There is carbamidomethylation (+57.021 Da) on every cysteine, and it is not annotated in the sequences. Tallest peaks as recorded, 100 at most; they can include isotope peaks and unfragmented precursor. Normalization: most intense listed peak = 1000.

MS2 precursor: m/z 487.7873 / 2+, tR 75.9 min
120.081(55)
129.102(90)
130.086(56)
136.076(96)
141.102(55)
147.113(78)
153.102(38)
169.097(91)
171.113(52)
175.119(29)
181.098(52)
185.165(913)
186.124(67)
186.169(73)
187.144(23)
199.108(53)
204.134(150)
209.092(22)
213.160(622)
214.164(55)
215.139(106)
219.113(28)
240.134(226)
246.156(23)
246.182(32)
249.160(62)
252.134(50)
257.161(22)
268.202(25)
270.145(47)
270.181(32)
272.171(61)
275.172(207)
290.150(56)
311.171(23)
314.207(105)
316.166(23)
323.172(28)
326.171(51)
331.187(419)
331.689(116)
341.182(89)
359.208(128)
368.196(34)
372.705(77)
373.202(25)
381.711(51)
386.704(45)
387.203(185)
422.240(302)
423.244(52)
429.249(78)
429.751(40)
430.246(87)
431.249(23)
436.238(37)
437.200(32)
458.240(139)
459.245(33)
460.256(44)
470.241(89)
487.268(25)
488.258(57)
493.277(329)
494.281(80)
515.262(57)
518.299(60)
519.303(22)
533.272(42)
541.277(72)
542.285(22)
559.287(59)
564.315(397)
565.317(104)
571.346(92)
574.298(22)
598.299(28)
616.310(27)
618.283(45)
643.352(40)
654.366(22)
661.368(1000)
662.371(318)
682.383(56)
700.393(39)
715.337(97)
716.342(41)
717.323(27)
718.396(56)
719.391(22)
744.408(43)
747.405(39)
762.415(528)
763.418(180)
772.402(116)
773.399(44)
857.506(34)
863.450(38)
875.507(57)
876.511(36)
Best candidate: VLTPAAFAGK, probability 99%
Monoisotopic mass: 973.5597 Da; Error: +0.4 ppm; Share of listed intensity explained: 78%; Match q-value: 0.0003
Identified fragments: imm F = 120.081 | y1-H2O+ = 129.102 | y1-NH3+ = 130.086 | int. PA-CO = 141.102 | y1+ = 147.113 | int. PA = 169.097 | int. TP-CO = 171.113 | int. TP-H2O = 181.098 | a2+ = 185.165 | y2-H2O+ = 186.124 | a2+ isotope = 186.169 | int. LT-CO = 187.144 | int. TP = 199.108 | y2+ = 204.134 | b2+ = 213.160 | b2+ isotope = 214.164 | int. LT = 215.139 | int. AF = 219.113 | int. PAA = 240.134 | int. TPA-H2O = 252.134 | y3-H2O+ = 257.161 | int. TPA = 270.145 | y3+ = 275.172 | int. AAF = 290.150 | b3+ = 314.207 | y7++ = 331.187 | y7++ isotope = 331.689 | int. TPAA = 341.182 | y8-H2O++ = 372.705 | y8-NH3++ = 373.202 | y8++ = 381.711 | int. PAAF = 387.203 | y4+ = 422.240 | y4+ isotope = 423.244 | y9-H2O++ = 429.249 | y9-H2O++ isotope = 429.751 | int. PAAFA = 458.240 | int. PAAFA isotope = 459.245 | y5+ = 493.277 | y5+ isotope = 494.281 | int. PAAFAG = 515.262 | y6+ = 564.315 | y6+ isotope = 565.317 | y7+ = 661.368 | y7+ isotope = 662.371 | y8-H2O+ = 744.408 | y8+ = 762.415 | y8+ isotope = 763.418 | y9+ = 875.507 | y9+ isotope = 876.511

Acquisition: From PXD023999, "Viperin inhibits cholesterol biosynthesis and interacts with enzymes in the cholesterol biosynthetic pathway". The sample under study is from Homo sapiens. Recorded for this sample: strain: HEK293T; material: cells; genotype: 3x-FLAG-viperin overexpression; treatment: anti-FLAG pull-down; extract: anti-FLAG immunoprecipitation. Digestion was done with trypsin. Instrument and fragmentation method: Orbitrap Fusion, HCD.